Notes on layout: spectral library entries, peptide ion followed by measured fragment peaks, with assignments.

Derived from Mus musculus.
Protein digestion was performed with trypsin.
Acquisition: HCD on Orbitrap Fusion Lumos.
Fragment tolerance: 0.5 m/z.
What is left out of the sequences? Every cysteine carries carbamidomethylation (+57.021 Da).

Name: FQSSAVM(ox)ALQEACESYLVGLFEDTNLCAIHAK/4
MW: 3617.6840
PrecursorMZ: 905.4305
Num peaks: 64
165.11 194
201.11 214 y2-NH3
258.14 246 b2-H2O
270.12 256 y5^2
276.14 457 b2
315.16 220
355.16 310 y3
384.20 565
419.69 287 b8^2
433.18 218 b4-NH3
476.22 237 b9^2
546.20 223
605.30 205
620.25 302 b6
640.29 219 b12^2
699.29 238 y6
739.31 197 a7
748.90 999
749.40 635
757.34 238
767.23 247 b7
794.86 509 y14^2
795.36 272
805.87 580
806.41 321
812.46 195 y7
838.30 533 b8
839.35 352 b8 isotope
844.39 399 y15^2
844.90 407
845.43 205
856.56 267
900.86 260
901.41 265
927.54 293
933.45 199 b9-H2O
951.32 262 b9
982.46 290
982.96 339 y17^2
1018.45 198
1027.43 185 y9
1116.96 320
1117.48 297
1117.97 199
1142.45 205 y10
1152.98 379
1153.45 279
1171.57 469
1217.51 317
1271.59 342 y11
1272.50 346
1273.44 222
1281.52 336
1300.72 543
1301.69 260
1418.61 590 y12
1419.59 406 y12 isotope
1496.77 977
1497.77 540
1588.69 595 y14
1589.66 607 y14 isotope
1590.70 325
1687.77 183 y15
1688.75 194 y15 isotope
Confidence in the match: 99%

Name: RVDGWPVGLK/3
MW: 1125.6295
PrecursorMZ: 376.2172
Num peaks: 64
110.10 55
120.11 106
129.12 171 a1 or y1-H2O
130.13 185
136.07 433
143.08 76
147.12 313 y1
148.08 56
159.10 713 Imm-W
160.06 68
169.17 172
170.14 67
180.11 49
187.11 239
197.13 122
198.13 47
211.18 59
212.11 59
213.08 305
233.10 97
244.05 47
254.11 241
255.20 77
256.18 71
257.22 548 y5^2
257.70 84
258.20 47
260.25 76 y2
261.05 86
263.09 84
276.11 87
284.64 299
285.16 103
293.63 999
294.15 355
294.60 50
304.16 77
307.60 82 b5^2
312.21 81
317.22 373 y3
318.12 52
330.07 55
331.09 72
339.20 163
358.06 267
359.02 94
359.98 76
366.62 49
367.13 154
368.11 56
371.17 268 b3
385.33 71
400.25 63
416.25 326 y4
417.22 107 y4 isotope
428.16 867 b4
429.14 204 b4 isotope
513.30 860 y5
514.27 312 y5 isotope
569.17 51
586.26 322
587.24 99
614.26 459 b5
615.25 147 b5 isotope
Confidence in the match: 99%